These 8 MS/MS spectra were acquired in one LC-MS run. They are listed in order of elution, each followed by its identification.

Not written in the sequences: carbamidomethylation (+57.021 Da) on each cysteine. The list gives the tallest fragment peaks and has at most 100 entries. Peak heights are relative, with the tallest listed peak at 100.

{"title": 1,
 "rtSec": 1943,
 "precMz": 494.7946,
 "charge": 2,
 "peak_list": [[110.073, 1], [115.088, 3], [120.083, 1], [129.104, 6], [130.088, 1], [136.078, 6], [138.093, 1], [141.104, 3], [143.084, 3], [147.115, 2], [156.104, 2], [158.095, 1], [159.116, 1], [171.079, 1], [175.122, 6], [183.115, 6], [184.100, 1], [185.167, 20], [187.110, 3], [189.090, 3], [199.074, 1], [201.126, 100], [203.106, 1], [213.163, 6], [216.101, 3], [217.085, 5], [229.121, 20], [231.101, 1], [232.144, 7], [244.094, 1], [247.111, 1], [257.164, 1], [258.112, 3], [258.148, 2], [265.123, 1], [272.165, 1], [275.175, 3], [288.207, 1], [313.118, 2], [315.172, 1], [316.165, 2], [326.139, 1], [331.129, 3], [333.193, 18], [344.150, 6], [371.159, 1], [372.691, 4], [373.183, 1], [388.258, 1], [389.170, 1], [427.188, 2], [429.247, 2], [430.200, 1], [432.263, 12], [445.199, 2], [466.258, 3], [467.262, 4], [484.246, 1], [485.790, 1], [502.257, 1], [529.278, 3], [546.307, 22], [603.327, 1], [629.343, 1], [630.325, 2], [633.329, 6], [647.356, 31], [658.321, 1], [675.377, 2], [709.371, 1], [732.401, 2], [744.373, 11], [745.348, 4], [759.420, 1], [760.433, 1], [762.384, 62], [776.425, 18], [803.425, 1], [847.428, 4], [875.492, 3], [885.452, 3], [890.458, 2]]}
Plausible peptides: {"IVTESALQK": "fairly high"}
Backbone bonds with an ion: 6 of 8
Source protein: Large ribosomal subunit protein bL17 (rplQ, A0A2R7ZTY5)
Location: 80-88
Residues whose order the peaks leave open: E4-A6
Matched peaks:
129.104  y_1-H2O
130.088  y_1-NH3
147.115  y_1
185.167  a_2
213.163  b_2
257.164  y_2-H2O
258.148  y_2-NH3
275.175  y_2
388.258  y_3
429.247  y_8-H2O 2+
485.790  precursor-H2O 2+
675.377  y_6
776.425  y_7
875.492  y_8
Probably co-isolated: DLDTNVTGR, 2+, precursor 495.75. Ions: y_1 175.122, b_2 229.121, y_2 232.144, y_3 333.193, b_3 344.150, y_4 432.263, b_4 445.199, y_5 546.307, y_6 647.356, y_7 762.384

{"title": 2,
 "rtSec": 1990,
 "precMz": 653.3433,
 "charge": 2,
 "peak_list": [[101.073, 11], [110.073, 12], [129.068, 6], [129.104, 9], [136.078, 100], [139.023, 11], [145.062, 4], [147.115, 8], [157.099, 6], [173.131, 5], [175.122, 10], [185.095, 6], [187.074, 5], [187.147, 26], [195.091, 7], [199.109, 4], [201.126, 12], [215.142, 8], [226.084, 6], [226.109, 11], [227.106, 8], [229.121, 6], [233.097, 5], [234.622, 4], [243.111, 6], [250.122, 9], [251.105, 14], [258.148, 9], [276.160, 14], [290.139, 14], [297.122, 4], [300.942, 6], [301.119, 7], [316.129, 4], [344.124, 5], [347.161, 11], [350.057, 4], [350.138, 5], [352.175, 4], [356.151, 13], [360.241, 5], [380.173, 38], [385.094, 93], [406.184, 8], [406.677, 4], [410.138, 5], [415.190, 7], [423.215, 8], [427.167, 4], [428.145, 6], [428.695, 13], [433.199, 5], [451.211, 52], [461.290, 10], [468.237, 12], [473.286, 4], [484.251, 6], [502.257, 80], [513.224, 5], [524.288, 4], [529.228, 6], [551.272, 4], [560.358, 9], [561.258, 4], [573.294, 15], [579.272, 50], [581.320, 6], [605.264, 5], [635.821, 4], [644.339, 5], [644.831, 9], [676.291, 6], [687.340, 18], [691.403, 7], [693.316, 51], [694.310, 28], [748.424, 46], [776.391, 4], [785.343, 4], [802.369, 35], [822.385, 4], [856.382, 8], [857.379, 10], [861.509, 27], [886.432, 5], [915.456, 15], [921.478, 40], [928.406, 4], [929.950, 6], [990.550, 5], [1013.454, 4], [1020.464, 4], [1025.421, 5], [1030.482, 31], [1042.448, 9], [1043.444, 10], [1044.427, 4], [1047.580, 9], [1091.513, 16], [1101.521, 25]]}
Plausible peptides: {"GSNGELGMVTGKR": "fairly high"}
Backbone bonds with an ion: 10 of 12
Source protein: Uncharacterized protein (CKN69_13170, A0A2R8A294)
Location: 47-59
Residues whose order the peaks leave open: G1-S2, G11-K12
Matched peaks:
145.062  b_2
175.122  y_1
316.129  b_4
360.241  y_3
427.167  b_5-H2O
428.145  b_5-NH3
461.290  y_4
524.288  y_10 2+
560.358  y_5
581.320  y_11 2+
644.339  precursor-H2O 2+
644.831  precursor-NH3 2+
691.403  y_6
748.424  y_7
861.509  y_8
990.550  y_9
1047.580  y_10

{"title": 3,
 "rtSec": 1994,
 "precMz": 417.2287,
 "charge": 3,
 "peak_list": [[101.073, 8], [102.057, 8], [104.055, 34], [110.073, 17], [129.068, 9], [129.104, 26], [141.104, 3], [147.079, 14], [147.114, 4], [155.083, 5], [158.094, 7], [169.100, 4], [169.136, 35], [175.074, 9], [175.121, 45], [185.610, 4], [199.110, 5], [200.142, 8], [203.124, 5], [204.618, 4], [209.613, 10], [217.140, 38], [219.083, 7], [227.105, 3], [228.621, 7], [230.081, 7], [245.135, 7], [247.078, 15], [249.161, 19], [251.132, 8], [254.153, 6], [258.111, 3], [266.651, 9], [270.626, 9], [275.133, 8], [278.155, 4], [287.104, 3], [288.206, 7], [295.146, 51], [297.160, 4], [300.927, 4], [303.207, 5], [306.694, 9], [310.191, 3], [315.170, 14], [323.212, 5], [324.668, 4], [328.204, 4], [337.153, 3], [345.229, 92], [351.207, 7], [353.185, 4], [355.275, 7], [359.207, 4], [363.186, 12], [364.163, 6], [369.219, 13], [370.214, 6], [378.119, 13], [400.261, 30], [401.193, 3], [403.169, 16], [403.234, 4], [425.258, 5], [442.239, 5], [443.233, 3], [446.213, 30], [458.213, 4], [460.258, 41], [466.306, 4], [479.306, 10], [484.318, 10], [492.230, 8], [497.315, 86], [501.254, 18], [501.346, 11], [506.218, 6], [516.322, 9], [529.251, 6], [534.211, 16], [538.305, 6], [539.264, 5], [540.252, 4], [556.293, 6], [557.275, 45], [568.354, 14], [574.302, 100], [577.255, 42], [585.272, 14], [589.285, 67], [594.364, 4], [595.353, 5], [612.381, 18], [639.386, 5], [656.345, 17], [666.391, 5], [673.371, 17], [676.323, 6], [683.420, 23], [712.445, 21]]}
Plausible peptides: {"SSPEHPVLIDR": "fairly high"}
Backbone bonds with an ion: 6 of 10
Source protein: Carbamoyl phosphate synthase large chain (carB, A0A7Z8G4P0)
Location: 736-746
Residues whose order the peaks leave open: P3-E4, P6-V7, I9-D10
Matched peaks:
102.057  imm(E)
110.073  imm(H)
147.079  a_2
158.094  y_1-NH3
175.074  b_2
175.121  y_1
359.207  y_9 3+
403.234  y_3
425.258  y_7 2+
516.322  y_4
538.305  y_9 2+
712.445  y_6
Probably co-isolated: KLIEQAAPPGVK, 3+, precursor 417.59. Ions: y_1 147.114, y_3 303.207, b_3 355.275, y_4 400.261, b_4 484.318, y_5 497.315, y_6 568.354, b_5 612.381, b_6 683.420

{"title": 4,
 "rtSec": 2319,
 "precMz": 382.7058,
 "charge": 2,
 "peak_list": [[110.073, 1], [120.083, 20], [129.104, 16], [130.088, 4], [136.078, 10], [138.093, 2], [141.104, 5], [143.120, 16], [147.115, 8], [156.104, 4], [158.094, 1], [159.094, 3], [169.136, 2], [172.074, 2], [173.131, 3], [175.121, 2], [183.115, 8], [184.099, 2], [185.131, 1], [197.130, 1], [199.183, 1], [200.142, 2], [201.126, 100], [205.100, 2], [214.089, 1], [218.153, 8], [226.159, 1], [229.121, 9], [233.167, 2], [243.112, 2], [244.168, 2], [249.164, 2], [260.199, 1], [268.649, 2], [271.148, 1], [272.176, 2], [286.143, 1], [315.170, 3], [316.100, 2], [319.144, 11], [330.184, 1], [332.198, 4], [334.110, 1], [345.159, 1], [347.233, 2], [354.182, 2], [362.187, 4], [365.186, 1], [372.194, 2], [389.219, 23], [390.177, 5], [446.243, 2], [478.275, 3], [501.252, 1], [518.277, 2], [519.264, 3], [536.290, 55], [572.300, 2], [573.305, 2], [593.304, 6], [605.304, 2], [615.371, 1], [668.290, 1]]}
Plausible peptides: {"DLFGNAK": "high"}
Backbone bonds with an ion: 5 of 6
Source protein: Mannose-6-phosphate isomerase (manA, A0AAW8R8Z0)
Location: 69-75
Residues whose order the peaks leave open: D1-L2
Matched peaks:
120.083  imm(F)
129.104  y_1-H2O
130.088  y_1-NH3
147.115  y_1
172.074  internal GN
200.142  y_2-H2O
201.126  a_2
205.100  internal FG
218.153  y_2
229.121  b_2
243.112  internal GNA
268.649  y_5 2+
315.170  y_3-NH3
319.144  internal FGN
332.198  y_3
372.194  y_4-NH3
389.219  y_4
519.264  y_5-NH3
536.290  y_5

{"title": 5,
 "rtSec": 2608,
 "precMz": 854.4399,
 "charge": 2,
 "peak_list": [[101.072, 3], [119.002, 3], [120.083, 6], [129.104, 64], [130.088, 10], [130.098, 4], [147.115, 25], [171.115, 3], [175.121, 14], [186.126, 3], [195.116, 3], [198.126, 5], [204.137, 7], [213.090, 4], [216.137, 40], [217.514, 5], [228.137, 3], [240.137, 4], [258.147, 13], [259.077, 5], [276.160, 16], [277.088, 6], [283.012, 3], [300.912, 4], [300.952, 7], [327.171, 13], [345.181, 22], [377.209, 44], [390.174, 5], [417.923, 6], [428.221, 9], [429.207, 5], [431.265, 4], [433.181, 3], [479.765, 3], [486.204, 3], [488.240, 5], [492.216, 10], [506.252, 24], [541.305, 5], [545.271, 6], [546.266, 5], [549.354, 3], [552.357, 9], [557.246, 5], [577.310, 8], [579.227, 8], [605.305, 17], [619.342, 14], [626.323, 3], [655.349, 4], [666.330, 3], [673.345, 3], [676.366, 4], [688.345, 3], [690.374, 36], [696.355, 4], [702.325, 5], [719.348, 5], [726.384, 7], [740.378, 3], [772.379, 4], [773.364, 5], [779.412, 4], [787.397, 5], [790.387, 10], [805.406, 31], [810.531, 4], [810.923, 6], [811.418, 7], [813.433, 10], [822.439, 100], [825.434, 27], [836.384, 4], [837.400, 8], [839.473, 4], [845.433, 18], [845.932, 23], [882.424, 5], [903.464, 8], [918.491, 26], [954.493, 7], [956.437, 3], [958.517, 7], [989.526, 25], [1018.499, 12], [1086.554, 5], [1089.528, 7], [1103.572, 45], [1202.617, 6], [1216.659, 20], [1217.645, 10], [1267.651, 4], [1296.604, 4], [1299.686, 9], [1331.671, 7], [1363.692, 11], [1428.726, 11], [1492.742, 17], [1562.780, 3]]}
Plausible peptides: {"SKEM(ox)LNALDALETEK": "high"}
Backbone bonds with an ion: 14 of 14
Residues whose order the peaks leave open: none
Matched peaks:
129.104  y_1-H2O
130.088  y_1-NH3
147.115  y_1
198.126  b_2-H2O
216.137  b_2
228.137  internal LN
258.147  y_2-H2O
259.077  internal EM(ox)-H2O
276.160  y_2
277.088  internal EM(ox)
327.171  b_3-H2O
345.181  b_3
377.209  y_3
390.174  internal EM(ox)L
428.221  b_4-CH4SO
488.240  y_4-H2O
492.216  b_4
506.252  y_4
541.305  b_5-CH4SO
545.271  b_10 2+
577.310  a_5
605.305  b_5
619.342  y_5
655.349  b_6-CH4SO
666.330  b_12 2+
673.345  y_6-NH3
690.374  y_6
702.325  b_6-NH3
719.348  b_6
726.384  b_7-CH4SO
772.379  b_7-H2O
773.364  b_7-NH3
787.397  y_7-H2O
790.387  b_7
805.406  y_7
810.923  y_14 2+
811.418  y_14 2+ 13C
822.439  precursor-CH4SO 2+
839.473  b_8-CH4SO
845.433  precursor-H2O 2+
845.932  precursor-NH3 2+
903.464  b_8
918.491  y_8
989.526  y_9
1018.499  b_9
1086.554  y_10-NH3
1089.528  b_10
1103.572  y_10
1202.617  b_11
1216.659  y_11
1331.671  b_12
1363.692  y_12
1492.742  y_13

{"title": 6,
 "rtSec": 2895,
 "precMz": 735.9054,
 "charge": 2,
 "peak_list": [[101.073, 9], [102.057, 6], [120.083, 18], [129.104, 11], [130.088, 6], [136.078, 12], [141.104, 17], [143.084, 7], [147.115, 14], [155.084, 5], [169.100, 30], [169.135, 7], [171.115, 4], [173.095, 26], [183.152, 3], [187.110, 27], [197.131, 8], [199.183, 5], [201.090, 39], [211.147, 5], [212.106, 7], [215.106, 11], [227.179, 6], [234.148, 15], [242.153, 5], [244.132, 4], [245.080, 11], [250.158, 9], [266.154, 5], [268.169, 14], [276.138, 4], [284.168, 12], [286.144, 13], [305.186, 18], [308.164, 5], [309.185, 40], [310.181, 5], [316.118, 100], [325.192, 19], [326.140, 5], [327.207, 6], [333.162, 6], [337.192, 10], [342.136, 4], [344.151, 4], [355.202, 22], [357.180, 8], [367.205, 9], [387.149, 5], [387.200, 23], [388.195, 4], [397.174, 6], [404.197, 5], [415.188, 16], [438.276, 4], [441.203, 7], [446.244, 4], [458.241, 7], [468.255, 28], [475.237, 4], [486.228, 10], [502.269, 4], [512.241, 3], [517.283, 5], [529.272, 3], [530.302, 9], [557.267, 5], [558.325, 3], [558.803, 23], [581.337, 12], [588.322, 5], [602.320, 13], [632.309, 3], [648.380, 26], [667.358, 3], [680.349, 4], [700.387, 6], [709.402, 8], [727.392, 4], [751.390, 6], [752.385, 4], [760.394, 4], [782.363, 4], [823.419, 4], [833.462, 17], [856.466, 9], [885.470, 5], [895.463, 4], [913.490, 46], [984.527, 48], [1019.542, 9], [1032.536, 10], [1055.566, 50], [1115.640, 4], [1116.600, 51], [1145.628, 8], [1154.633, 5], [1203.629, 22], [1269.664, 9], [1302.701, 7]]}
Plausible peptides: {"APVSPWGQPALGYK": "fairly high"}
Backbone bonds with an ion: 10 of 13
Residues whose order the peaks leave open: G7-Q8, P9-L11
Matched peaks:
101.073  imm(Q)
129.104  y_1-H2O
130.088  y_1-NH3
136.078  imm(Y)
141.104  a_2
147.115  y_1
169.100  b_2
242.153  internal ALG
250.158  b_3-H2O
268.169  b_3
310.181  y_2
327.207  a_4
337.192  b_4-H2O
355.202  b_4
367.205  y_3
502.269  internal PALGY
558.803  y_10 2+
602.320  y_11 2+
648.380  y_6
700.387  y_13 2+
727.392  precursor-NH3 2+
823.419  b_8
833.462  y_8
1019.542  y_9
1116.600  y_10
1203.629  y_11
1302.701  y_12
Probably co-isolated: AEDVAAGFQIYASK, 2+, precursor 735.38. Ions: b_2 201.090, y_2 234.148, y_3 305.186, b_3 316.118, b_4 415.188, y_4 468.255, b_5 486.228, b_6 557.267, y_5 581.337, y_6 709.402, y_7 856.466, y_8 913.490, y_9 984.527, y_10 1055.566, y_11 1154.633, y_12 1269.664

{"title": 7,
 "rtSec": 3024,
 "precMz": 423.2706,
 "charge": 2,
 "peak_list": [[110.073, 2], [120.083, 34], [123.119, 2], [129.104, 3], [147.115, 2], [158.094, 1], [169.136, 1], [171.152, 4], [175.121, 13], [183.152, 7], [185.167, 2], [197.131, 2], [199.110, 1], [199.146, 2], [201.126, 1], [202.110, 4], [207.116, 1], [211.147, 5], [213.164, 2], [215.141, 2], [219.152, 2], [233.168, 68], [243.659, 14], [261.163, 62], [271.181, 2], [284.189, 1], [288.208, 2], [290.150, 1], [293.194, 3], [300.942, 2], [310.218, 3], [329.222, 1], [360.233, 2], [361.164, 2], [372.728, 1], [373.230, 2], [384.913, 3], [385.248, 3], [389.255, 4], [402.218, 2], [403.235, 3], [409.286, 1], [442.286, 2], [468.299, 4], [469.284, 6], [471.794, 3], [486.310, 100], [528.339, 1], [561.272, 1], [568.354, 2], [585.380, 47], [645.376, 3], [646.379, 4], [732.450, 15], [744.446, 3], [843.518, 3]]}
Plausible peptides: {"LFVPTLR": "high"}
Backbone bonds with an ion: 6 of 6
Residues whose order the peaks leave open: none
Matched peaks:
120.083  imm(F)
158.094  y_1-NH3
169.136  internal VP-CO
175.121  y_1
197.131  internal VP
199.110  internal PT
215.141  internal TL
233.168  a_2
243.659  y_4 2+
261.163  b_2
271.181  y_2-NH3
284.189  y_5-H2O 2+
288.208  y_2
293.194  y_5 2+
360.233  b_3
389.255  y_3
468.299  y_4-H2O
469.284  y_4-NH3
486.310  y_4
568.354  y_5-NH3
585.380  y_5
732.450  y_6

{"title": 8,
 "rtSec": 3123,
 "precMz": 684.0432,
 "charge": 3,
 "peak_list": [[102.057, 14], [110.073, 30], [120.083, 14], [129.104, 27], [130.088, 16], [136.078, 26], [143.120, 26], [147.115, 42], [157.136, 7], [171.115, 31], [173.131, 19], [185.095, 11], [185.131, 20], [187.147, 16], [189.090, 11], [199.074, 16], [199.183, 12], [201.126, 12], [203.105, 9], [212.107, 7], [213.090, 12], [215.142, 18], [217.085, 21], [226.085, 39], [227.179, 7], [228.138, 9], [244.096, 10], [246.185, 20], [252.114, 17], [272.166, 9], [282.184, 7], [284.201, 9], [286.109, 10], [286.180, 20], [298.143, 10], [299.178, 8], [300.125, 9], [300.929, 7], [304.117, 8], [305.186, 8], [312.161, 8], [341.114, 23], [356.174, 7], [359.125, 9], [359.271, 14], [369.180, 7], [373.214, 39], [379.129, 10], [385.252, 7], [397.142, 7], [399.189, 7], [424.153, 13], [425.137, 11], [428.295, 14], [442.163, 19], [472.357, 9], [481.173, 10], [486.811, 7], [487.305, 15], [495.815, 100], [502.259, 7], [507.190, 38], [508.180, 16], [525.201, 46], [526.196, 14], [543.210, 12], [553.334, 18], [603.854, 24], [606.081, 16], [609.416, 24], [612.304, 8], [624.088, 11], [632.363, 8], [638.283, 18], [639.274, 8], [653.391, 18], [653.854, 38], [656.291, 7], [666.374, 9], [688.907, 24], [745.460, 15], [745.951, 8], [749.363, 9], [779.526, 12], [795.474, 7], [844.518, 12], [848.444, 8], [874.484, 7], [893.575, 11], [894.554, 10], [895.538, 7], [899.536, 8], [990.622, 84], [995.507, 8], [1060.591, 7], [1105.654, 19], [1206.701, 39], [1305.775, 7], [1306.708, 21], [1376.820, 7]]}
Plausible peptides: {"ENDTTLAVTDPNGIHLLVK": "high"}
Backbone bonds with an ion: 14 of 18
Residues whose order the peaks leave open: E1-N2, T4-L6, G13-I14
Matched peaks:
102.057  a_1
110.073  imm(H)
129.104  y_1-H2O
130.088  y_1-NH3
147.115  y_1
226.085  b_2-H2O
244.096  b_2
246.185  y_2
272.166  internal AVT
284.201  internal LAV
286.180  internal TLA
341.114  b_3-H2O
359.125  b_3
359.271  y_3
385.252  internal TLAV
442.163  b_4-H2O
472.357  y_4
487.305  y_9-NH3 2+
495.815  y_9 2+
543.210  b_5-H2O
553.334  y_10 2+
603.854  y_11 2+
609.416  y_5
632.363  internal PNGIHL
653.391  y_12 2+
656.291  b_6-H2O
688.907  y_13 2+
779.526  y_7
893.575  y_8
990.622  y_9
1105.654  y_10
1206.701  y_11
1305.775  y_12
1376.820  y_13

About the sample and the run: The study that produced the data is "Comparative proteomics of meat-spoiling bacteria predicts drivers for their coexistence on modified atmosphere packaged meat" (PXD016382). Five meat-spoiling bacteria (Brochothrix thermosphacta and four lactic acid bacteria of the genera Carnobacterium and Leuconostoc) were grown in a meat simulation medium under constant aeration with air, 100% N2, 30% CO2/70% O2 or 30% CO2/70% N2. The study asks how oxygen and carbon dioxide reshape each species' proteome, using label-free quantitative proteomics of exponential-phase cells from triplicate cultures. Peptides were produced with trypsin as the protease. Fragmentation by HCD; spectra measured on Q Exactive HF-X.